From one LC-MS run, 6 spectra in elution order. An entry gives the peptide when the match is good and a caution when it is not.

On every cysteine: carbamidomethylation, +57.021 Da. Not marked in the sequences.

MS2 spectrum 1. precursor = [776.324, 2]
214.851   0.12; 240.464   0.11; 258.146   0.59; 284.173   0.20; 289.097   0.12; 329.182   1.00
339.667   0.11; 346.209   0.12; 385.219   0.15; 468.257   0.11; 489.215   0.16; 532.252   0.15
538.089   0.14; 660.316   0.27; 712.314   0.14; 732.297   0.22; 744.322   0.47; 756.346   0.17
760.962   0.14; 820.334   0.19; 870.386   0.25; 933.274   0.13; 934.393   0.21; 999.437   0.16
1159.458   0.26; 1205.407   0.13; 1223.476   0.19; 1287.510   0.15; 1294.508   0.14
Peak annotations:
ion	m/z
b2	258.146
y2	284.173
int(GAC)	289.097
b3	329.182
y3	385.219
y4-CH4SO	468.257
b4	489.215
y4	532.252
y6	660.316
b6	732.297
p-CH4SO 2+	744.322
y7-CH4SO	756.346
y7	820.334
y8-CH4SO	870.386
y8	934.393
y9-CH4SO	999.437
y10	1223.476
y11	1294.508
Candidates, best first: {"K(lac)GACENCGAM(ox)THK": "85%"}
Calculated monoisotopic mass: 1550.6276 Da
Organism: Homo sapiens

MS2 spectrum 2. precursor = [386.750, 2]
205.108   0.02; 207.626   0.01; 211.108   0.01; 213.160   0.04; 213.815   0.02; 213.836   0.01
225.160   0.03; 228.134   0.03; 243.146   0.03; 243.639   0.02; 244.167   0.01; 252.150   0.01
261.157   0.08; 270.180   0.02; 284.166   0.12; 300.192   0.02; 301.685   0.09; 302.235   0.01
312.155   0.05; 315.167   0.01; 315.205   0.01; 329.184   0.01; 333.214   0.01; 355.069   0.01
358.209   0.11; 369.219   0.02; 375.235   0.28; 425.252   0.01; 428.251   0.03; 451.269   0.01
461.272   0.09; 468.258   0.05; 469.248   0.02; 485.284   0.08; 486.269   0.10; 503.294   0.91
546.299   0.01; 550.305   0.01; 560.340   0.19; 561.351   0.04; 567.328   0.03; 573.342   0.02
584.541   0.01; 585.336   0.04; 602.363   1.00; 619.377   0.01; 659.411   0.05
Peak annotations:
ion	m/z
b2	213.160
y3-H2O	243.146
y3	261.157
y4	461.272
y5	560.340
y6	659.411
Candidates, best first: {"LVVK(lac)GGK": "40%"}

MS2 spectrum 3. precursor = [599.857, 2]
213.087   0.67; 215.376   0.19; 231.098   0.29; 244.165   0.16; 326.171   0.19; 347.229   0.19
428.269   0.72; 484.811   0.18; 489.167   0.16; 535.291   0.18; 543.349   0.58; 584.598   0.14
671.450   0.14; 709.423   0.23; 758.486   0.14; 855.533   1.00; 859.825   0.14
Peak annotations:
ion	m/z
b2-H2O	213.087
b2	231.098
b3-H2O	326.171
y2	347.229
y7 2+	428.269
y8 2+	484.811
y4	543.349
y5	671.450
int(PSKPVK(lac))	709.423
y6	758.486
y7	855.533
Candidates, best first: {"ETLPSKPVK(lac)K": "80%", "ETLPSKPVKK(lac)": "10%"}
The peaks do not settle the modification site.
Organism: Homo sapiens

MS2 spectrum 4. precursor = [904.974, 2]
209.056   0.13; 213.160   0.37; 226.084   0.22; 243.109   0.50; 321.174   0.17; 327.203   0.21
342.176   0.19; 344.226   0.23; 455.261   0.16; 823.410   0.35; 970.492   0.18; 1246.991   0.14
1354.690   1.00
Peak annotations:
ion	m/z
b2	213.160
int(NQ)	243.109
y3	321.174
b3	327.203
int(VNQ)	342.176
b4	455.261
y8	823.410
y9	970.492
y13	1354.690
Candidates, best first: {"IVNQPSSLFGSK(lac)SASSK": "35%"}

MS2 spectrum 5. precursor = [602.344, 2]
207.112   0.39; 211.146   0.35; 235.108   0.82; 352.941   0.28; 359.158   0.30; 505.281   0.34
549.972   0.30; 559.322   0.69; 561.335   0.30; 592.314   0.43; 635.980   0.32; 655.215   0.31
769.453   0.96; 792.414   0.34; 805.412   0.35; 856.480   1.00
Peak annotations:
ion	m/z
a2	207.112
int(PI)	211.146
b2	235.108
y4	559.322
y6	769.453
y7	856.480
Candidates, best first: {"SFISPIPSK(lac)R": "40%"}

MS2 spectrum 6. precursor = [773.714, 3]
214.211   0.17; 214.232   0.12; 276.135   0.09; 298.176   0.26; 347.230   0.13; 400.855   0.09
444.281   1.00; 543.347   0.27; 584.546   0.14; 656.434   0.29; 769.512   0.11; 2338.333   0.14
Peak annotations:
ion	m/z
int(FQ)	276.135
int(PK(lac))	298.176
y2	347.230
y3	444.281
y4	543.347
y5	656.434
y6	769.512
Candidates, best first: {"VTFQGVGDEEDEDEIIVPK(lac)K": "40%"}

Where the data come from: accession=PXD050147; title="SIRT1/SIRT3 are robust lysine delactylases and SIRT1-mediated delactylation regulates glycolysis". Sample species: Homo sapiens. The study asks whether the sirtuins SIRT1 and SIRT3 remove lysine lactylation (Kla) and which proteins they target. Proteins from wild-type, SIRT1 knockout and SIRT3 knockout HepG2 cells were digested, and lactylated or acetylated peptides were enriched with pan-specific antibodies and quantified. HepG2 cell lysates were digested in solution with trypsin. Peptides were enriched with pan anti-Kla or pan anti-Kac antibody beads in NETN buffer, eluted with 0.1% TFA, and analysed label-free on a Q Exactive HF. Sample details: strain: HepG2; material: cells; health: hepatoblastoma; genotype: SIRT1 knockout; extract: lysine lactylation peptide enrichment (pan anti-Kla). Protease for the digest: trypsin. Spectra from Q Exactive HF, fragmentation method HCD.